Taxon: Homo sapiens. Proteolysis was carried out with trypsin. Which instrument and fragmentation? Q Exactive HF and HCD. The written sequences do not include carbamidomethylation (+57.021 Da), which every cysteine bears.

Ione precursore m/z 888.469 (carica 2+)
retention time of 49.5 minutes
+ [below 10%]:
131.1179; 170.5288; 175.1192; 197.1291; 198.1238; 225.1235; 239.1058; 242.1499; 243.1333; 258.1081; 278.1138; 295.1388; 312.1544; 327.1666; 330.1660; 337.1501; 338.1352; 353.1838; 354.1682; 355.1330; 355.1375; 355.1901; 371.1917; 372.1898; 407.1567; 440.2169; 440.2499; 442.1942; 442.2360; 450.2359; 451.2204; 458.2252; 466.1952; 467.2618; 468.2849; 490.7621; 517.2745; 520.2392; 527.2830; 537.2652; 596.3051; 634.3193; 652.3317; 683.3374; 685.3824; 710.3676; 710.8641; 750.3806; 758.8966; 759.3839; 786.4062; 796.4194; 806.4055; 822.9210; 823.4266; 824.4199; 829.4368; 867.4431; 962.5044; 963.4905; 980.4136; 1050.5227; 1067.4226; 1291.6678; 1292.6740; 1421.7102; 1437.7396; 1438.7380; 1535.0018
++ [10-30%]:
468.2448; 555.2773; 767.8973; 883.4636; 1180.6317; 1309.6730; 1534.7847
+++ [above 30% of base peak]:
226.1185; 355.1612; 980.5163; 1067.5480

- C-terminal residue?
  Arginine [R].

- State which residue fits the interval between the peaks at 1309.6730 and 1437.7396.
  Delta = 128.0666; match: glutamine (Q) (residue mass 128.0586).

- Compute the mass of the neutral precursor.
  Neutral mass = 2 × (m/z − 1.00728) = 1774.923 Da.

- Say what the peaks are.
  - 175.1192: y1 +R
- 517.2745: y4 +NLD
- 786.4062: y7 +PTA
- 883.4636: y8 +P
- 442.2360: y8++
- 980.5163: y9 +P
- 490.7621: y9++
- 1067.5480: y10 +S
- 1180.6317: y11 +I
- 1309.6730: y12 +E
- 1437.7396: y13 +Q
- 1534.7847: y14 +P
- 767.8973: y14++
- 242.1499: b2 +LQ
- 467.2618: b4 +PQ
- 596.3051: b5 +E
- 796.4194: b7 +IS
- 962.5044: y9-H2O
- 963.4905: y9-NH3
- 1050.5227: y10-NH3
- 1291.6678: y12-H2O
- 710.3676: y13-H2O++
- 710.8641: y13-NH3++
- 758.8966: y14-H2O++
- 759.3839: y14-NH3++
- 822.9210: y15-H2O++
- 225.1235: b2-NH3
- 450.2359: b4-NH3
- 198.1238: int(QP-CO)
- 226.1185: int(QP)
- 243.1333: int(EI)
- 258.1081: int(QE)
- 312.1544: int(EIS-H2O)
- 330.1660: int(EIS)
- 337.1501: int(PQE-H2O)
- 353.1838: int(QEI-H2O)
- 355.1612: int(PQE)
- 371.1917: int(QEI)
- 458.2252: int(QEIS)
- 468.2448: int(PQEI)
- 555.2773: int(PQEIS)
- 652.3317: int(PQEISP)
- 823.4266: y15-H2O++ M+1
- 1292.6740: y12-H2O M+1
- 1438.7380: y13 M+1

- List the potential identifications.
  - LQPQEISPPPTANLDR (0.99)

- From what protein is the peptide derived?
  Focal adhesion kinase 1 (PTK2, Q05397), residues 904 to 919.

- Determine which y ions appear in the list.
  y1, y4, y7, y8, y9, y10, y11, y12, y13 and y14.

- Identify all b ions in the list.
  b2, b4, b5 and b7.

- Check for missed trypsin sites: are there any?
  There are none.